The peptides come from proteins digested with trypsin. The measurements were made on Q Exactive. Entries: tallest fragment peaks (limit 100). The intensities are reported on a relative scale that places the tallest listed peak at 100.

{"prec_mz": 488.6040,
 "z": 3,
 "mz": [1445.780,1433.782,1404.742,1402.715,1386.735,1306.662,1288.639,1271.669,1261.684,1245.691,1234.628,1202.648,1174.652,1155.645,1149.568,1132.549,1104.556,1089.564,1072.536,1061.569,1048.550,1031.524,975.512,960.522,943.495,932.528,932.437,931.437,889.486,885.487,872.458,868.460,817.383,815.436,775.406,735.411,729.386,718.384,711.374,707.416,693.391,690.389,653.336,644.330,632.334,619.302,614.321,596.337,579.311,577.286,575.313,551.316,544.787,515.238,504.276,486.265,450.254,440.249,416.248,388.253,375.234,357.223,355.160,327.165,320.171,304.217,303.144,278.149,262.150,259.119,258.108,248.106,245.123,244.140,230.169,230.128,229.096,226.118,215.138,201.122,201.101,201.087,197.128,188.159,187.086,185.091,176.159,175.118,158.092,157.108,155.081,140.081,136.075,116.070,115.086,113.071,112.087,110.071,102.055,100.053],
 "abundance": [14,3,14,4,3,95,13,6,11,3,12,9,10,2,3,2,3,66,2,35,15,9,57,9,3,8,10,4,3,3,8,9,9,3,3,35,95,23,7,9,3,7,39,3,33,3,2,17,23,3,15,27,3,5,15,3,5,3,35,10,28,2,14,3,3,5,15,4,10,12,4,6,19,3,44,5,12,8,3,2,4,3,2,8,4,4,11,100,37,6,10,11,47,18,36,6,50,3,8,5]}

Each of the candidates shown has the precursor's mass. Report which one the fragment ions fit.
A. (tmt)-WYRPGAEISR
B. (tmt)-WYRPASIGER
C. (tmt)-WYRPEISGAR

Best fit: A

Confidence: 99%
Matched peaks:
immonium E: 102.055
immonium R-NH3: 112.087
immonium Y: 136.075
internal PG: 155.081
y1-H2O: 157.108
y1-NH3: 158.092
y1: 175.118
internal AE: 201.087
internal IS: 201.122
internal PGA: 226.118
cleaved tag: 230.169
y2-H2O: 244.140
y2-NH3: 245.123
internal GAE: 258.108
y2: 262.150
internal YR: 320.171
internal PGAE: 355.160
y3-H2O: 357.223
y3: 375.234
a1: 388.253
b1: 416.248
y4-H2O: 486.265
y4: 504.276
a2: 551.316
y5: 575.313
b2: 579.311
y6-H2O: 614.321
y6: 632.334
a3: 707.416
y7-H2O: 711.374
b3-NH3: 718.384
y7: 729.386
b3: 735.411
b4-NH3: 815.436
y8-NH3: 868.460
b5-NH3: 872.458
y8: 885.487
b5: 889.486
a6: 932.528
b6-NH3: 943.495
b6: 960.522
y9-NH3: 1031.524
y9: 1048.550
a7: 1061.569
b7-NH3: 1072.536
b7: 1089.564
a8: 1174.652
b8: 1202.648
b9-H2O: 1271.669